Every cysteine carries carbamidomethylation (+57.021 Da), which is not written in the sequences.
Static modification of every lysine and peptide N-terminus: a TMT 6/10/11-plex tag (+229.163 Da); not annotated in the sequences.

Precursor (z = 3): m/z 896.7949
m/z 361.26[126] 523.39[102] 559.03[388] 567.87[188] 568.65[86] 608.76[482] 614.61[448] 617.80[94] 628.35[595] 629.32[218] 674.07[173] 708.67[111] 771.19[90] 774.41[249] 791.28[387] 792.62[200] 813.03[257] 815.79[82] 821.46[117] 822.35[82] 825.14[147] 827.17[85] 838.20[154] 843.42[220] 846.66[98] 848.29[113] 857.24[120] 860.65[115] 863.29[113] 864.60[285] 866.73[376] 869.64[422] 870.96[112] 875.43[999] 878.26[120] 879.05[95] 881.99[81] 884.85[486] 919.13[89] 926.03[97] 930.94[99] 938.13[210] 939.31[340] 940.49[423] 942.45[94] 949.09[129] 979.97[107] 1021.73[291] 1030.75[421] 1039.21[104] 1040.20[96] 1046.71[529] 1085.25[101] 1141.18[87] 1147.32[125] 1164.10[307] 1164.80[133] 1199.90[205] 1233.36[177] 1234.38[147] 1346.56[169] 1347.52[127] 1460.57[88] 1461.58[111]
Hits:
  EQTLHTPVM[Oxidation]MQTPQLTSTIMR - 50%
  EQTLHTPVMM[Oxidation]QTPQLTSTIMR - 45%
The peaks do not settle the modification site.
Protein: Cohesin subunit SA-2 (STAG2, Q8N3U4)
Observed mass: 2687.363 Da
Fragment ions (top candidate):
m/z 361.26[126] [unknown] 523.39[102] [unknown] 559.03[388] [unknown] 567.87[188] [unknown] 568.65[86] [unknown] 608.76[482] [unknown] 614.61[448] [unknown] 617.80[94] [unknown] 628.35[595] [unknown] 629.32[218] [unknown] 674.07[173] [unknown] 708.67[111] [unknown] 771.19[90] [unknown] 774.41[249] [unknown] 791.28[387] [unknown] 792.62[200] [unknown] 813.03[257] [b12-H2O 2+] 815.79[82] [unknown] 821.46[117] [y7] 822.35[82] [unknown] 825.14[147] [unknown] 827.17[85] [y14 2+] 838.20[154] [unknown] 843.42[220] [unknown] 846.66[98] [unknown] 848.29[113] [unknown] 857.24[120] [unknown] 860.65[115] [unknown] 863.29[113] [unknown] 864.60[285] [unknown] 866.73[376] [unknown] 869.64[422] [unknown] 870.96[112] [unknown] 875.43[999] [y15 2+] 878.26[120] [unknown] 879.05[95] [unknown] 881.99[81] [unknown] 884.85[486] [unknown] 919.13[89] [unknown] 926.03[97] [unknown] 930.94[99] [unknown] 938.13[210] [unknown] 939.31[340] [b6] 940.49[423] [unknown] 942.45[94] [unknown] 949.09[129] [unknown] 979.97[107] [unknown] 1021.73[291] [unknown] 1030.75[421] [unknown] 1039.21[104] [unknown] 1040.20[96] [unknown] 1046.71[529] [y9] 1085.25[101] [b17 2+] 1141.18[87] [unknown] 1147.32[125] [unknown] 1164.10[307] [unknown] 1164.80[133] [unknown] 1199.90[205] [unknown] 1233.36[177] [unknown] 1234.38[147] [unknown] 1346.56[169] [unknown] 1347.52[127] [unknown] 1460.57[88] [unknown] 1461.58[111] [unknown]

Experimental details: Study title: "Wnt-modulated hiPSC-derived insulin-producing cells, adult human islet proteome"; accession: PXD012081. Taxon: Homo sapiens. Enzyme: trypsin. The instrument was Orbitrap Fusion, and the fragmentation method was CID. Fragments were measured at unit resolution, so match them within 0.5 m/z.